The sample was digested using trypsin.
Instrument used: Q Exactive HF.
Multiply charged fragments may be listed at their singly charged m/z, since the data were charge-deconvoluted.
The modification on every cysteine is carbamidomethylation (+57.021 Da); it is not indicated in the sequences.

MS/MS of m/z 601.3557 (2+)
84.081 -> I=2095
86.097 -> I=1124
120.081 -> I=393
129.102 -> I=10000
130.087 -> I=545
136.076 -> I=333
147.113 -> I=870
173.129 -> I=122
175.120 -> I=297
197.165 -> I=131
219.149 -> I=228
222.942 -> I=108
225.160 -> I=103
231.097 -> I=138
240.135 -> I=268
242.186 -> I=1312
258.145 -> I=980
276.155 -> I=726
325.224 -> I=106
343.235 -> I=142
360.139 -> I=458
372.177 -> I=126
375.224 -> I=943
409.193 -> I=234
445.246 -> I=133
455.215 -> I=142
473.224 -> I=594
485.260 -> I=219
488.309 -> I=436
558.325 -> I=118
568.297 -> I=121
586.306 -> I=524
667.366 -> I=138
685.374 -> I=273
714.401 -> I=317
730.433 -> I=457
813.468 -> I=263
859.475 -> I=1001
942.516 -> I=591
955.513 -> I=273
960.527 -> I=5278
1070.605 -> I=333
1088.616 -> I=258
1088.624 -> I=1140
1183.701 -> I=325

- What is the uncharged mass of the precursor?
  1200.697 Da, from (m/z − 1.00728) × 2.

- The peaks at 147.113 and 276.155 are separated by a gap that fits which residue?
  The observed gap, 129.042, agrees with the residue mass of glutamate (E), 129.043.

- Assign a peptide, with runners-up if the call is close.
  IKTEELLVEK (prob. 0.99)

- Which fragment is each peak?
  147.113 -> y1+, 276.155 -> y2+, 375.224 -> y3+, 488.309 -> y4+, 730.433 -> y6+, 859.475 -> y7+, 960.527 -> y8+, 1088.616 -> y9+, 242.186 -> b2+, 343.235 -> b3+, 714.401 -> b6+, 129.102 -> y1-H2O+, 130.087 -> y1-NH3+, 258.145 -> y2-H2O+, 942.516 -> y8-H2O+, 1070.605 -> y9-H2O+, 225.160 -> b2-NH3+, 325.224 -> b3-H2O+, 231.097 -> int TE, 360.139 -> int TEE, 372.177 -> int EEL, 473.224 -> int TEEL, 485.260 -> int EELL, 84.081 -> Imm-K-NH3, 86.097 -> Imm-L/I

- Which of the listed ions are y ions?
  y1, y2, y3, y4, y6, y7, y8 and y9.

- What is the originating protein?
  NmrA-like domain-containing protein (BJF96_g5668, A0AA45ALQ7), residues 124 to 133 (other genes whose proteins hold it: 1).

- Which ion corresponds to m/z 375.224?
  The peak at m/z 375.224 is y3+: the last 3 residues (VEK), charge 1+.